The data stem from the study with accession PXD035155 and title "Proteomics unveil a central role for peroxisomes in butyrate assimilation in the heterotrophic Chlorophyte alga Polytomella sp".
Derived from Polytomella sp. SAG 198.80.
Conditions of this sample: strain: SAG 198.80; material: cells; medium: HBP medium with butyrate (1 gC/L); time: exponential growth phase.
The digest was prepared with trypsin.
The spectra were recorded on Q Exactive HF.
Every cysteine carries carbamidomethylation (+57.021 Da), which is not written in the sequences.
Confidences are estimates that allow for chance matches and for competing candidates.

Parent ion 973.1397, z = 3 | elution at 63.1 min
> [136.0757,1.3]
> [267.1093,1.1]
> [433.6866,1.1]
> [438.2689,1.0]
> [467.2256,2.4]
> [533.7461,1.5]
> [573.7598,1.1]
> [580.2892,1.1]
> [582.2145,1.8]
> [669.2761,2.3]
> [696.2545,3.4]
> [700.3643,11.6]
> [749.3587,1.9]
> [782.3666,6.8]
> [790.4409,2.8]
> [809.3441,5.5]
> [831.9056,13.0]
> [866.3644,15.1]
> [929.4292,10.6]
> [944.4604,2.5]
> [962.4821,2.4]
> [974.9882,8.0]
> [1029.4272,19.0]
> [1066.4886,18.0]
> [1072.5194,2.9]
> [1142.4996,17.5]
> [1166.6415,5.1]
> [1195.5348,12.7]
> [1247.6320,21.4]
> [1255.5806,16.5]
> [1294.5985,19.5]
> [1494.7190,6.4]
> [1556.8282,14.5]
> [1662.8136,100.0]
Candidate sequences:
* HEDAENIGYIIPATVVEHFISDYER (confidence 99%)
Formula: C131H193N33O43
Precursor error: +1.5 ppm
Intensity explained: 78%
Observed mass: 2916.397 Da
Order not shown by the fragments: H1-E2, D3-E5, P12-A13, T14-V15, S21-D22, Y23-R25
Assignments:
467.2256 → y(3)
669.2761 → y(5)
782.3666 → y(6)
929.4292 → y(7)
1066.4886 → y(8)
533.7461 → y(8)^2
1195.5348 → y(9)
1294.5985 → y(10)
1494.7190 → y(12)
1662.8136 → y(14)
831.9056 → y(14)^2
267.1093 → b(2)
582.2145 → b(5)
696.2545 → b(6)
809.3441 → b(7)
866.3644 → b(8)
433.6866 → b(8)^2
1029.4272 → b(9)
1142.4996 → b(10)
1255.5806 → b(11)
136.0757 → Y immonium